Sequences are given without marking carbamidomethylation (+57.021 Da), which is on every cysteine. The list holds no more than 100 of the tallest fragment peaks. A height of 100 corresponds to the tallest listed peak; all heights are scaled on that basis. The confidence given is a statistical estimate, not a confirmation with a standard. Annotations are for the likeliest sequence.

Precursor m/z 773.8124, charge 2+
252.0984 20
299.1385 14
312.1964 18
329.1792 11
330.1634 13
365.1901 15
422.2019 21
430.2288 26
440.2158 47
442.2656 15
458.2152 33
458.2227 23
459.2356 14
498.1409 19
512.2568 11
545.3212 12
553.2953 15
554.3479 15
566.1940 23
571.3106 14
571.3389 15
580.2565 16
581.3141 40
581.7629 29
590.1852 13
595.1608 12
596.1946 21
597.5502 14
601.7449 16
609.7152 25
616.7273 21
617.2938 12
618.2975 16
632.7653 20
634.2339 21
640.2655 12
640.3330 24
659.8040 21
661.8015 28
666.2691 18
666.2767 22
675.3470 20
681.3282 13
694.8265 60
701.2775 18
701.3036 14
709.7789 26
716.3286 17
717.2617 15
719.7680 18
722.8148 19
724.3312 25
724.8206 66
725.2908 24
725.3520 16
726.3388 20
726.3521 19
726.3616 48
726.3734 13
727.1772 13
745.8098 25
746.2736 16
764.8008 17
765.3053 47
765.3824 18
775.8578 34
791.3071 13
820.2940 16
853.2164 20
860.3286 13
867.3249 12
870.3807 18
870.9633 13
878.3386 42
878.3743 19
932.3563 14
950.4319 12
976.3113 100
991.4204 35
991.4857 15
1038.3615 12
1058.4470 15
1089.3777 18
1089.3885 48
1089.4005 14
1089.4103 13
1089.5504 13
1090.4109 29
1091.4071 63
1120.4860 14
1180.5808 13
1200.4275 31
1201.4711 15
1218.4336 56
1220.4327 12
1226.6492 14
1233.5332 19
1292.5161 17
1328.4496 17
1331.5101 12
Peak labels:
329.1792 → b3
442.2656 → b4
553.2953 → b5-18
571.3106 → b5
609.7152 → y8(2+)
666.2691 → y9(2+)
724.8206 → parent-98(2+)
764.8008 → parent-18(2+)
765.3053 → parent-17(2+)
878.3386 → y6-98
976.3113 → y6
1120.4860 → y8-98
1200.4275 → y8-18
1218.4336 → y8
1233.5332 → y9-98
1331.5101 → y9
Possible peptides:
#1 SQLLEHMY[Phospho]T[Phospho]HK (90%)
Modified residues: phosphorylation on Y8 and phosphorylation on T9 | Formula: C61H97N17O24P2S | Monoisotopic mass: 1545.6088 Da | Cleavages seen: 4 of 10 | Protein match: Zinc finger and BTB domain-containing protein 25 (ZBTB25, P24278) | Taxon: Homo sapiens | Residues whose order the peaks leave open: S1-Q2, H6-K11

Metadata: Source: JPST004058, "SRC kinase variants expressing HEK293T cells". The sample under study is from Homo sapiens. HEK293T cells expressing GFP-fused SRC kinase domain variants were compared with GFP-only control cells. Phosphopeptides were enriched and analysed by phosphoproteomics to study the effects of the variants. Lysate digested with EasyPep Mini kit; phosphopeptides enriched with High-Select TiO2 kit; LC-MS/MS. Conditions of this sample: strain: HEK293T; material: cell lysate; extract: TiO2 phosphopeptide enrichment. Protease used: trypsin.